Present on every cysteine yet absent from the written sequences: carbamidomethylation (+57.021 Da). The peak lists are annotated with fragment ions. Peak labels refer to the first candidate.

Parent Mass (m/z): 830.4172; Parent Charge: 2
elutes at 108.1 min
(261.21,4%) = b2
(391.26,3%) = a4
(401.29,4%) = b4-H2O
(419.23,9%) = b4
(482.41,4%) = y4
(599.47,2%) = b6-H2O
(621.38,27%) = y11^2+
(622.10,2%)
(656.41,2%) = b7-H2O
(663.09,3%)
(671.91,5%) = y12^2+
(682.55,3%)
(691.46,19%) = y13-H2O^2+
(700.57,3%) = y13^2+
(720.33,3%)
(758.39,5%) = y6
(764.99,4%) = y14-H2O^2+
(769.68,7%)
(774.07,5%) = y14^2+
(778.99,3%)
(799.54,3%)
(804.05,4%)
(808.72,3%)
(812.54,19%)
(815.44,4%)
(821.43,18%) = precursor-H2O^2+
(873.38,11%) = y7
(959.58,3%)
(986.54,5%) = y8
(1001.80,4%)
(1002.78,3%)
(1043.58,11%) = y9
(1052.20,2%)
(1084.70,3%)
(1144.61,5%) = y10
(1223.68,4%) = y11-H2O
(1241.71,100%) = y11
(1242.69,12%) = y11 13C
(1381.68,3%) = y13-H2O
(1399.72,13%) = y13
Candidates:
1. LFGTPTGLDFEYTAK, secure
Formula: C78H114N16O24 | Precursor mass error: +0.4 ppm | Backbone bonds with an ion: 10 of 14 | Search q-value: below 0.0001 | Taxon: Staphylococcus aureus | Order not shown by the fragments: F10-E11, Y12-K15

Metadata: The origin of the sample is Staphylococcus aureus subsp. aureus str. Newman. The sample: strain: Newman; material: cells; medium: chemically defined medium without methionine; treatment: methionine addition after methionine deprivation; dose: 10 mM methionine; time: 240 min after methionine addition; method: Orbitrap Elite, label-free. The digesting enzyme was trypsin. Fragmentation technique: CID. Fragment tolerance: 0.5 m/z.